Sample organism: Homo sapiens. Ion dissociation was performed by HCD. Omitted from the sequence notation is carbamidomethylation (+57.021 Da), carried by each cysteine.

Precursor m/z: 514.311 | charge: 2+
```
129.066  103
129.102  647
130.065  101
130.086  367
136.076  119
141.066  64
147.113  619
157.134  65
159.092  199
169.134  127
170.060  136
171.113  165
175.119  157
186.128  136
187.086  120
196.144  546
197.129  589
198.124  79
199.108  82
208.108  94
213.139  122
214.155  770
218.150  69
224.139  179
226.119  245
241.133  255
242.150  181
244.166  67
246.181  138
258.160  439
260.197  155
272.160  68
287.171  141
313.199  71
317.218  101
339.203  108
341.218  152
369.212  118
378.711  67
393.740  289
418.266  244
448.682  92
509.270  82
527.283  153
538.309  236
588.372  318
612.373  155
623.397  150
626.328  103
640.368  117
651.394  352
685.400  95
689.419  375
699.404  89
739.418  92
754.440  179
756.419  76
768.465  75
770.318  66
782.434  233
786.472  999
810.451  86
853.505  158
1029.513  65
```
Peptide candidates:
  QLPTGLTGIK, 99%
Molecular formula: C46H82N12O14
Monoisotopic mass: 1026.6073 Da
Bond coverage: 7 of 9
Protein match: Heat shock 70 kDa protein 4 (HSPA4, P34932)
Species: Homo sapiens
Measured neutral mass: 1026.607 Da
Residues the ladder does not order: Q1-L2, G5-L6
Interpreted peaks: {"y8": 786.472, "a2": 214.155, "y1-H2O": 129.102, "y1": 147.113, "y7": 689.419, "y1-NH3": 130.086, "y6": 588.372, "y8++": 393.740, "y4": 418.266, "b2": 242.150, "b2-H2O": 224.139, "y2": 260.197, "PTGLTG internal": 527.283, "LPTG internal": 369.212, "b3": 339.203, "y3": 317.218, "y8-H2O": 768.465, "TGL internal": 272.160}